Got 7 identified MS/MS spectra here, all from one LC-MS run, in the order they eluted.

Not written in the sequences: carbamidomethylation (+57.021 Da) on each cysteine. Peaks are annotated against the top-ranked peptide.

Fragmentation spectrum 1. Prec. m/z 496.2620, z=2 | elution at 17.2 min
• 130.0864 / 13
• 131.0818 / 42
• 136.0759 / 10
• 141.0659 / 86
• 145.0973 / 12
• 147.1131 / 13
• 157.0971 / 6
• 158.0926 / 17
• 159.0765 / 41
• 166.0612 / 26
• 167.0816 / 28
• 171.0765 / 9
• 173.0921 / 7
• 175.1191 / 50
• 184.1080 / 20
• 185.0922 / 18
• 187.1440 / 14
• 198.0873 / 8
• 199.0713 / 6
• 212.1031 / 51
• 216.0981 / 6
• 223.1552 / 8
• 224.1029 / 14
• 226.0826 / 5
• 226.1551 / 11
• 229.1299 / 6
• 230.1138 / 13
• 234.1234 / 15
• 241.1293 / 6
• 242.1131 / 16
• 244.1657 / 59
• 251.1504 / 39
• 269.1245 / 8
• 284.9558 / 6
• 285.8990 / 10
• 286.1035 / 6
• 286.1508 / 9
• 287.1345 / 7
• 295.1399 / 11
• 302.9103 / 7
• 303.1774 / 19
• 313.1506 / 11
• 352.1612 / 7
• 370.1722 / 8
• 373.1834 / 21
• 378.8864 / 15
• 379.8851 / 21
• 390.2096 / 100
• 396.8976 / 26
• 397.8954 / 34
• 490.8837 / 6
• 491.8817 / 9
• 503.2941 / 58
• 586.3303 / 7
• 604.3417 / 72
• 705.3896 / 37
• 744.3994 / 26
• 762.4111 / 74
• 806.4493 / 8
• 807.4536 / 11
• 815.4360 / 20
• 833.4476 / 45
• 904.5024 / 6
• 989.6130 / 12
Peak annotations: 175.12 is y1 +R, 303.18 is y3 +GA, 390.21 is y4 +S, 503.29 is y5 +I, 604.34 is y6 +T, 705.39 is y7 +T, 762.41 is y8 +G, 833.45 is y9 +A, 159.08 is b2 +GT, 230.11 is b3 +A, 287.13 is b4 +G, 158.09 is y1-17, 229.13 is y2-17, 286.15 is y3-17, 373.18 is y4-17, 586.33 is y6-18, 744.40 is y8-18, 815.44 is y9-18, 141.07 is b2-18, 212.10 is b3-18, 269.12 is b4-18, 370.17 is b5-18, 131.08 is a2, 145.10 is internal-TA-28, 173.09 is internal-TA, 198.09 is internal-SGA-18, 216.10 is internal-SGA
Candidate: GTAGTTISGAR, probability 99%
Error: +0.0 ppm
Taxon: Equus caballus
Stretches of unproven order: G1-T2, G9-A10

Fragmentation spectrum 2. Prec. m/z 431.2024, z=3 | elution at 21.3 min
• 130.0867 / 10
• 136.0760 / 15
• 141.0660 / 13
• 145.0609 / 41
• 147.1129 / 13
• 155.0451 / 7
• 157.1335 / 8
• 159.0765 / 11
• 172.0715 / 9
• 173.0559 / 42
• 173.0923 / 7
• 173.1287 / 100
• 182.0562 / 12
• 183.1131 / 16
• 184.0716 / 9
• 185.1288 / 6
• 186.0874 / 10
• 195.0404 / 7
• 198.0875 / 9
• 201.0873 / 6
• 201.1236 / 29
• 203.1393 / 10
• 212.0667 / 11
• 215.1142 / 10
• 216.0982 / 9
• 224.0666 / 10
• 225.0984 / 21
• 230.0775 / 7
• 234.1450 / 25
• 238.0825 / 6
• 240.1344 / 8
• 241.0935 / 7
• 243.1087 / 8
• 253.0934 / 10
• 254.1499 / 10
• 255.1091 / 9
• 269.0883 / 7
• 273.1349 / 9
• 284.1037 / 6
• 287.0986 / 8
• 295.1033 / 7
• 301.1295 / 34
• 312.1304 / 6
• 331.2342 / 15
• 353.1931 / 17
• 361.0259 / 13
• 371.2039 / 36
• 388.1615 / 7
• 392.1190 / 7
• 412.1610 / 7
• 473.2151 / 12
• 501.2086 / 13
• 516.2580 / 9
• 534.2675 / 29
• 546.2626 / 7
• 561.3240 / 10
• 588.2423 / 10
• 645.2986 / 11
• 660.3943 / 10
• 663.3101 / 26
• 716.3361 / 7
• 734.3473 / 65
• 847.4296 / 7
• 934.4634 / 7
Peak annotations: 147.11 is y1 +K, 234.15 is y2 +S, 371.20 is y3 +H, 534.27 is y4 +Y, 663.31 is y5 +E, 734.35 is y6 +A, 847.43 is y7 +L, 934.46 is y8 +S, 173.06 is b2 +DG, 230.08 is b3 +G, 287.10 is b4 +G, 130.09 is y1-17, 353.19 is y3-18, 516.26 is y4-18, 645.30 is y5-18, 716.34 is y6-18, 155.05 is b2-18, 212.07 is b3-18, 269.09 is b4-18, 145.06 is a2, 141.07 is internal-AS-18, 157.13 is internal-LA-28, 159.08 is internal-AS, 172.07 is internal-GGG, 173.09 is internal-AE-28, 173.13 is internal-SL-28, 183.11 is internal-SL-18, 185.13 is internal-LA, 186.09 is internal-GGA, 198.09 is internal-GAS-18, 201.09 is internal-AE, 201.12 is internal-SL, 216.10 is internal-GAS, 225.10 is internal-HS, 243.11 is internal-GGGA, 273.13 is internal-YH-28, 301.13 is internal-YH, 388.16 is internal-YHS, 501.21 is internal-AEYH, 136.08 is Y immonium
Candidate: DGGGASLAEYHSK, probability 99%
Error: +1.0 ppm
Taxon: Equus caballus
Stretches of unproven order: D1-G2

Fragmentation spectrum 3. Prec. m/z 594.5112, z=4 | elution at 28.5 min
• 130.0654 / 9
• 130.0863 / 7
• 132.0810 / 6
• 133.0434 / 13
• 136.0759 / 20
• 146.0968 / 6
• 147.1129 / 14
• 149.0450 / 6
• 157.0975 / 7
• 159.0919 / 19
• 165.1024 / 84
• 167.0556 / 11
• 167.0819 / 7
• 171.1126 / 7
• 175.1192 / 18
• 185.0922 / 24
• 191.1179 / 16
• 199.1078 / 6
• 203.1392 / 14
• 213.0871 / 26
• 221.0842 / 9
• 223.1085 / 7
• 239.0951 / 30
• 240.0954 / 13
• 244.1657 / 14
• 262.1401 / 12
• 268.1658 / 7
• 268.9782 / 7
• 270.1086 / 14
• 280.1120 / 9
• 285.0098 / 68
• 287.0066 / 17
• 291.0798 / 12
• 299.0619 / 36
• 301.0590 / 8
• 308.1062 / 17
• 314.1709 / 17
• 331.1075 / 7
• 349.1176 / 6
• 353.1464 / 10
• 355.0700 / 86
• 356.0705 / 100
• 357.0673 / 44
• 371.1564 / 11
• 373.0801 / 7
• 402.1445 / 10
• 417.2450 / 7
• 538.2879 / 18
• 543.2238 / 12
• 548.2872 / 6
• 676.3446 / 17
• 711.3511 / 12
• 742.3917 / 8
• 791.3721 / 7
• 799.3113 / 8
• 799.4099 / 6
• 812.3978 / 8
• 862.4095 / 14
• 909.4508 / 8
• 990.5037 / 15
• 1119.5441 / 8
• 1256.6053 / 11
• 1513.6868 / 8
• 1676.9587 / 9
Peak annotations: 175.12 is y1 +R, 417.25 is y3 +LE, 676.34 is y5 +CV, 791.37 is y6 +D, 862.41 is y7 +A, 990.50 is y8 +K, 1119.54 is y9 +E, 1256.61 is y10 +H, 1513.69 is y12 +PC, 308.11 is b2 +FC, 280.11 is a2, 133.04 is C(cam) immonium
Candidate: FCPDGTPSPCHEKADCVLER, probability 90%
Error: +0.7 ppm
Taxon: Equus caballus
Stretches of unproven order: F1-C2, P3-S8, P9-C10, C16-V17, L18-E19

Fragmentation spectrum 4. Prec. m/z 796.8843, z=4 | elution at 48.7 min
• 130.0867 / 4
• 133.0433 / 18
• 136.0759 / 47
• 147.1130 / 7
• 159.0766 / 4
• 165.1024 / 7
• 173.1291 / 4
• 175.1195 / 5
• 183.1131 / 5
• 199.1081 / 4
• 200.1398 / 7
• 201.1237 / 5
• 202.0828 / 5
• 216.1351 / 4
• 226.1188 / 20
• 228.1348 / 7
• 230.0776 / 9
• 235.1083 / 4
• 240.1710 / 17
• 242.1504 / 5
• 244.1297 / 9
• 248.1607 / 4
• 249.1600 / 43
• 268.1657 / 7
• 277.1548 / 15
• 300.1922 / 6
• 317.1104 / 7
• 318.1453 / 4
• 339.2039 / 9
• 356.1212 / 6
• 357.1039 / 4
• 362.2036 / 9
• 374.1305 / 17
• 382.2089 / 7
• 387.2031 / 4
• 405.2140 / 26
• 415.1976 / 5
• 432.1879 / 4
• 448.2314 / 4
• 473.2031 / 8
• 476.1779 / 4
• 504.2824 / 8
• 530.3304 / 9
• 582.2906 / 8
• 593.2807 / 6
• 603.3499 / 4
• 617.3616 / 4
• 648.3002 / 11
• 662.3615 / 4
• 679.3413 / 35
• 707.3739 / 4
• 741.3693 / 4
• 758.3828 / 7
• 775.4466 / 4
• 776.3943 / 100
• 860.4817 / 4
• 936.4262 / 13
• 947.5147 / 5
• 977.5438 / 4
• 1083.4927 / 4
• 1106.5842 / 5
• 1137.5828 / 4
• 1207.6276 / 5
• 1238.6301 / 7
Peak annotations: 147.11 is y1 +K, 248.16 is y2 +T, 362.20 is y3 +N, 582.29 is y5 +GY, 679.34 is y6 +P, 776.39 is y7 +P, 936.43 is y8 +C, 1083.49 is y9 +F, 277.15 is b2 +YI, 405.21 is b3 +Q, 504.28 is b4 +V, 603.35 is b5 +V, 130.09 is y1-17, 758.38 is y7-18, 387.20 is b3-18, 249.16 is a2, 159.08 is internal-SA, 173.13 is internal-IS-28, 183.11 is internal-IS-18, 200.14 is internal-QV-28, 201.12 is internal-IS, 202.08 is internal-SN, 226.12 is internal-VGS-18, 228.13 is internal-QV, 230.08 is internal-ND, 242.15 is internal-IQ, 244.13 is internal-VGS, 317.11 is internal-SND, 318.15 is internal-PGY, 374.13 is internal-GSND, 415.20 is internal-PPGY, 432.19 is internal-PGYN, 133.04 is C(cam) immonium, 136.08 is Y immonium
Candidate: YIQVVYLHNNNISAVGSNDFCPPGYNTK, probability 90%
Error: -0.1 ppm
Taxon: Equus caballus
Stretches of unproven order: Y1-I2, Y6-D19, G24-Y25

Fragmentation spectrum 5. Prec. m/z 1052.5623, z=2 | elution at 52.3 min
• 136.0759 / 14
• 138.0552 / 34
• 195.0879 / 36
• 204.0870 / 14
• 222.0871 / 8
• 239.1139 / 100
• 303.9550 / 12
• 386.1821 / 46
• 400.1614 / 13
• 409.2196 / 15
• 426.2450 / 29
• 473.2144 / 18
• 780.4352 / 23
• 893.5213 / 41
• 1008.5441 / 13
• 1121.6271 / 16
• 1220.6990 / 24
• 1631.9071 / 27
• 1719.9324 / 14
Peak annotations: 426.25 is y4, 780.44 is y8, 893.52 is y9 +L, 1008.54 is y10 +D, 1121.63 is y11 +L, 1220.70 is y12 +V, 1631.91 is y16, 239.11 is b2 +TH, 386.18 is b3 +F, 473.21 is b4 +S, 409.22 is y4-17
Candidate: THFSPSNIVLDLPSAVPGPR, probability 90%
Error: -0.6 ppm
Taxon: Equus caballus
Stretches of unproven order: T1-H2, P5-I8, P13-V16, P17-R20

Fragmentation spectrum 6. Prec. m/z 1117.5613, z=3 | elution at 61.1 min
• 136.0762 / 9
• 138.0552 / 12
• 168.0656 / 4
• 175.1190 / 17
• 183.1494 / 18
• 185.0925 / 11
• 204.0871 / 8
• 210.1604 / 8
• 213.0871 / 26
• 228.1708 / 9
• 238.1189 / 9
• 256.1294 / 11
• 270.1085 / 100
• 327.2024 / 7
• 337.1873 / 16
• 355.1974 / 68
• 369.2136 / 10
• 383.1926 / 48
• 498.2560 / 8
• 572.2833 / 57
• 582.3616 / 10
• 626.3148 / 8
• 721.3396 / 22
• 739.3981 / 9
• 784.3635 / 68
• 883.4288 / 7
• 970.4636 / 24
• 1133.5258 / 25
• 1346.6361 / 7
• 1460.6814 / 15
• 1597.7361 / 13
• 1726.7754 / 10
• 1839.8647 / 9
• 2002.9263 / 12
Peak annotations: 175.12 is y1 +R, 572.28 is y4 +SYF, 784.36 is y6 +PD, 883.43 is y7 +V, 970.46 is y8 +S, 1133.53 is y9 +Y, 1346.64 is y11 +NV, 1460.68 is y12 +N, 1597.74 is y13 +H, 1726.78 is y14 +E, 1839.86 is y15 +L, 2002.93 is y16 +Y, 228.17 is b2 +KV, 210.16 is b2-18, 185.09 is internal-PS, 213.09 is internal-PD, 238.12 is internal-PSA-18, 256.13 is internal-PSA, 270.11 is internal-PDG, 355.20 is internal-GLPS, 369.21 is internal-LPSA, 383.19 is internal-PDGL, 498.26 is internal-PSALE, 626.31 is internal-PSALEQ, 136.08 is Y immonium
Candidate: KVPDGLPSALEQLYLEHNNVYSVPDSYFR, probability 90%
Error: +0.0 ppm
Taxon: Equus caballus
Stretches of unproven order: K1-V2, P3-L13, N19-V20, P24-D25, S26-F28

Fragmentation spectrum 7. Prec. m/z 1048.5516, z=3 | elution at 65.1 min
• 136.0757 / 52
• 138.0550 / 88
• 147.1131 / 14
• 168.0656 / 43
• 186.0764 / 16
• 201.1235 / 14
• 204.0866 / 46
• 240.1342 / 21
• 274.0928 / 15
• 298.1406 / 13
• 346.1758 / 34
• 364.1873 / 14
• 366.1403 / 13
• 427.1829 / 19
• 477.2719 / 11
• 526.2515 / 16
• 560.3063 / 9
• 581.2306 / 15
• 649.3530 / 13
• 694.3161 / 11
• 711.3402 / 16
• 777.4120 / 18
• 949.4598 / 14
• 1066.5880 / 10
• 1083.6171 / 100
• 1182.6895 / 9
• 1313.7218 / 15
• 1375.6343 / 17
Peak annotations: 147.11 is y1 +K, 1083.62 is y10, 1182.69 is y11 +V, 1313.72 is y12 +M, 201.12 is b2 +VT, 364.19 is b3 +Y, 477.27 is b4 +L, 649.35 is b6 +TA, 777.41 is b7 +Q, 949.46 is b9 +GD, 1375.63 is b13, 1066.59 is y10-17, 346.18 is b3-18, 560.31 is b5-18, 298.14 is internal-PAE, 427.18 is internal-PAEE, 526.25 is internal-PAEEV, 136.08 is Y immonium
Candidate: VTYLTAQGDPAEEVVGTVMVPGSQNNLLLK, probability 90%
Error: +3.5 ppm
Taxon: Equus caballus
Stretches of unproven order: V1-T2, T5-A6, G8-D9, P10-E13, V14-V18, P21-L29

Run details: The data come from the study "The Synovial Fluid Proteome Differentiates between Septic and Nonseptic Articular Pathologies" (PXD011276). Sample from Equus caballus. The study profiles the equine synovial fluid proteome to find protein markers that separate septic from non-septic joint disease, and osteoarthritis from osteochondrosis. Synovial fluid from clinically diagnosed horses and from healthy abattoir joints was compared by label-free quantitative proteomics. The runs here cover the healthy, osteoarthritis and osteochondrosis groups. Conditions of this sample: material: synovial fluid; health: healthy; collection: post mortem, abattoir; extract: ProteoMiner low-abundance protein enrichment, on-bead tryptic digest. Peptides were produced with trypsin as the protease. Acquired on Q Exactive.